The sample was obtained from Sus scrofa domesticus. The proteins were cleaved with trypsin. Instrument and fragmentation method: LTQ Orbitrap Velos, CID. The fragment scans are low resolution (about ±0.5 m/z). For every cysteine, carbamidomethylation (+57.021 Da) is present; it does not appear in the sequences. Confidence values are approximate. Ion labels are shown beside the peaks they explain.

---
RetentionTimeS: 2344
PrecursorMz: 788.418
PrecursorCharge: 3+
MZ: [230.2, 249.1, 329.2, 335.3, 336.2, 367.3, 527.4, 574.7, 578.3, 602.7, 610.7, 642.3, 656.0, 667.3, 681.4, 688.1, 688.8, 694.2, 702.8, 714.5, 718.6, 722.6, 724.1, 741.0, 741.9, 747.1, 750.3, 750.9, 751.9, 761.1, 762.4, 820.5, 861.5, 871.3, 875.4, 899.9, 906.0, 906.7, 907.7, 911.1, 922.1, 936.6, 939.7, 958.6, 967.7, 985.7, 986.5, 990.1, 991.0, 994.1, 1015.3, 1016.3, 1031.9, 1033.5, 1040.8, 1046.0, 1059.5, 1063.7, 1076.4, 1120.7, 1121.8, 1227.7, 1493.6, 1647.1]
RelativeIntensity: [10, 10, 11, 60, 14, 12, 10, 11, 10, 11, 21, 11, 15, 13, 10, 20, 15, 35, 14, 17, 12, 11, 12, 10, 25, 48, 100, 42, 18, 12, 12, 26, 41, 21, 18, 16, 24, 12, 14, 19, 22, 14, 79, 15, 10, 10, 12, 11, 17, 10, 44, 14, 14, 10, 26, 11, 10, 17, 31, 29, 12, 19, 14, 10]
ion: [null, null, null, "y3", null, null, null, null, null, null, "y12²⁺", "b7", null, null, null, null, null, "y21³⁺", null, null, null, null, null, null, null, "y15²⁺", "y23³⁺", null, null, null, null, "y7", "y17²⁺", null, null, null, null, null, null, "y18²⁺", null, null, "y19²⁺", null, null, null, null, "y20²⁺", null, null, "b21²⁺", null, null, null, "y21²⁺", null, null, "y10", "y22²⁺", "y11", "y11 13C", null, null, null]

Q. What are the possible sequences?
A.
1. DPATTGVTKATTVGGVSRLTDTSK 99%

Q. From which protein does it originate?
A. Tubulin polymerization promoting protein family member 2 (TPPP2, A0A8D0QLY7), residues 102 to 125.